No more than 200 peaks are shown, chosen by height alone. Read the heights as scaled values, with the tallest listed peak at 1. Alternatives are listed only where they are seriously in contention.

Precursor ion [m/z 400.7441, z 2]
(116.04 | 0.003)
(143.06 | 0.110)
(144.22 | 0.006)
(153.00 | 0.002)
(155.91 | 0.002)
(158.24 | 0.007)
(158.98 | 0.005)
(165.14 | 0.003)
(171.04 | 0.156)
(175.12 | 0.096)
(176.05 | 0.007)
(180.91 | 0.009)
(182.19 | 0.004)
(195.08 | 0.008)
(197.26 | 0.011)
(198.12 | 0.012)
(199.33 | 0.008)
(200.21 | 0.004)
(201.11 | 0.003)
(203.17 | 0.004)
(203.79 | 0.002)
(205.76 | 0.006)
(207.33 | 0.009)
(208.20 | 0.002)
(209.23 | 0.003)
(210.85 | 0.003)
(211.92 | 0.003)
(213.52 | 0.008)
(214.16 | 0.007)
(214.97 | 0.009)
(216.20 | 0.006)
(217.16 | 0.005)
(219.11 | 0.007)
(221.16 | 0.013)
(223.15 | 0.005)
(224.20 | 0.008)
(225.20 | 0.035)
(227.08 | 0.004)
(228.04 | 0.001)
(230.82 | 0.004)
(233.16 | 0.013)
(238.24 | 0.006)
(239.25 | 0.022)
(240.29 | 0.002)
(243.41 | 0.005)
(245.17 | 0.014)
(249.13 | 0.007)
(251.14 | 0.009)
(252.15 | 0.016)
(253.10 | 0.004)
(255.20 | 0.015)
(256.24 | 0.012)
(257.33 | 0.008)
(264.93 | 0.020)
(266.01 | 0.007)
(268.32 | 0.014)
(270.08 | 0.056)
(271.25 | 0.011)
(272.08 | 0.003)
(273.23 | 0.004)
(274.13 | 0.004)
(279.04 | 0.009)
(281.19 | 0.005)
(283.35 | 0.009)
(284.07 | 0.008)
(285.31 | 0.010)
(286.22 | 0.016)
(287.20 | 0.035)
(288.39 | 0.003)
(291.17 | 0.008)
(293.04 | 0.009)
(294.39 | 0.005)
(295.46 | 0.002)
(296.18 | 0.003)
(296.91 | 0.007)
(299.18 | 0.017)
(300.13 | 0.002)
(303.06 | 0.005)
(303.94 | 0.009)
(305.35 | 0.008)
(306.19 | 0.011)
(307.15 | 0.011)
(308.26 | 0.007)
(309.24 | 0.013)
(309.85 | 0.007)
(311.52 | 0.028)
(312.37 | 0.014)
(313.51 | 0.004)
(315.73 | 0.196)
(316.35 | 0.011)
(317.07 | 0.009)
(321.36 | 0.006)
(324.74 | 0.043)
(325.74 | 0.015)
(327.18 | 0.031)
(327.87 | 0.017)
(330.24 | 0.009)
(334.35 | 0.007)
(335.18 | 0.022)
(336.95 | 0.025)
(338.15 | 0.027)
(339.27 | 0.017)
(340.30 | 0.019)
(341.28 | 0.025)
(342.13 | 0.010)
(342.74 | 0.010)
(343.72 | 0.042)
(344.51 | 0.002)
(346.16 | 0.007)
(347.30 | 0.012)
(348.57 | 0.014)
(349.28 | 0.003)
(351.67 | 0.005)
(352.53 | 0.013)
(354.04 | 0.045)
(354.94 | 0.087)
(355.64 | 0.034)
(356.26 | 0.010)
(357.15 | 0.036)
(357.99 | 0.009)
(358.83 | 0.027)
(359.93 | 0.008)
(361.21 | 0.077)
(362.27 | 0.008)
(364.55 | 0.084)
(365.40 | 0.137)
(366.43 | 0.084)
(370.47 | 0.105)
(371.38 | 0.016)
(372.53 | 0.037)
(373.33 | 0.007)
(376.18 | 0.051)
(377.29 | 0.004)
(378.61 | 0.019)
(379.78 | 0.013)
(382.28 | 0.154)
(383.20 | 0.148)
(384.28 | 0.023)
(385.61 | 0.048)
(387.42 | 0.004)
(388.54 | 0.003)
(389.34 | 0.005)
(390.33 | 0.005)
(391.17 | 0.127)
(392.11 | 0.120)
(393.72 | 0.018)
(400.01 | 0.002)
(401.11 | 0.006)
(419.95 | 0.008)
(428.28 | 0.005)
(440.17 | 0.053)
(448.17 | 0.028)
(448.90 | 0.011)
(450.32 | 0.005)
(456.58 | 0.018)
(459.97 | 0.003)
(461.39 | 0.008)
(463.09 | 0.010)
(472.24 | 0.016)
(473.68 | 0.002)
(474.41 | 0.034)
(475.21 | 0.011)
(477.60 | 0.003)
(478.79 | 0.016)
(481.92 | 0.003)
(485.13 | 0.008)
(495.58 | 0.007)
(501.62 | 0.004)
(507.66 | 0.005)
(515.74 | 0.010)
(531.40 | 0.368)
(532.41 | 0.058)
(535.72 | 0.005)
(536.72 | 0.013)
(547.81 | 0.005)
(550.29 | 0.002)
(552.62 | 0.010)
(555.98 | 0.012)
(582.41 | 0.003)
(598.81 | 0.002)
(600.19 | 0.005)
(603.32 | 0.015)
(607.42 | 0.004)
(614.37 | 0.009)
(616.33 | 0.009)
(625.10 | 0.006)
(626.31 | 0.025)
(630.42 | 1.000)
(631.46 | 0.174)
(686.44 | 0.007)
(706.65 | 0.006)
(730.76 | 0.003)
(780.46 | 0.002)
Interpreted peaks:
175.12: y1
361.21: y2
474.41: y3
531.40: y4
630.42: y5
315.73: y5++
365.40: y6++
171.04: b2
270.08: b3
327.18: b4
440.17: b5
626.31: b6
143.06: a2
362.27: y2 isotope
475.21: y3 isotope
532.41: y4 isotope
631.46: y5 isotope
Suggested sequence: AVVGLWR [99%]
Modifications: none
Elemental formula: C38H61N11O8
Error: +4.0 ppm
Share of listed intensity explained: 49%
Bonds covered: 6 of 6
Taxon: Trypanosoma brucei
Observed mass: 799.474 Da
Order not shown by the fragments: none

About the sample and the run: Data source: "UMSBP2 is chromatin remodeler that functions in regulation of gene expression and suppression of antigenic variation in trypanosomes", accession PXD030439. The sample was taken from Trypanosoma brucei. Sample details: material: cell lysate; treatment: affinity pull-down with TbUMSBP2 bait; extract: high-salt eluate, SDS-PAGE gel band, tryptic digest. Digestion of the proteins employed trypsin. Setup: LTQ Orbitrap, CID. Fragment m/z values are accurate only to about 0.5.